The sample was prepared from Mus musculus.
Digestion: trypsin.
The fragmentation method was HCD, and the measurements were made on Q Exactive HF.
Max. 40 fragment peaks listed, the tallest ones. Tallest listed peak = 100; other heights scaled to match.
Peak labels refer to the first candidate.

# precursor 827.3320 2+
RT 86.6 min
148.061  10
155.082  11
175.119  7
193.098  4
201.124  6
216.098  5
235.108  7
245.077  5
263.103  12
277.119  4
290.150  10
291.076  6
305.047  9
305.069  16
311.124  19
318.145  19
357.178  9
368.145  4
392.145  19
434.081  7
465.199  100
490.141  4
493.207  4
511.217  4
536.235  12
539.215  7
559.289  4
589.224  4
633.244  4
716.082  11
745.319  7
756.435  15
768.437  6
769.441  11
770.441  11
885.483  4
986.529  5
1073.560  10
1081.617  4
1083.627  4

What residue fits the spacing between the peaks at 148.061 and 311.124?
Peak-to-peak difference 163.063; matches tyrosine (Y), residue mass 163.063.

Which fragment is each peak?
148.061 = y1; 311.124 = y2; 368.145 = y3; 465.199 = y4; 536.235 = y5; 263.103 = b2; 392.145 = b3; 539.215 = b4; 235.108 = a2; 511.217 = a4; 155.082 = internal-PG; 216.098 = internal-SQ; 245.077 = internal-DE; 277.119 = internal-EF; 318.145 = internal-PGY

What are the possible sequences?
FDEFFSQGC[Carbamidomethyl]APGYE 0.99

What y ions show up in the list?
y1, y2, y3, y4 and y5.

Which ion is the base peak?
The identity of the m/z 465.199 peak is y4: the last 4 residues (PGYE), charge 1+.

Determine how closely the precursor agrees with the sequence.
The deviation from the calculated m/z of 827.3299 is +2.5 ppm.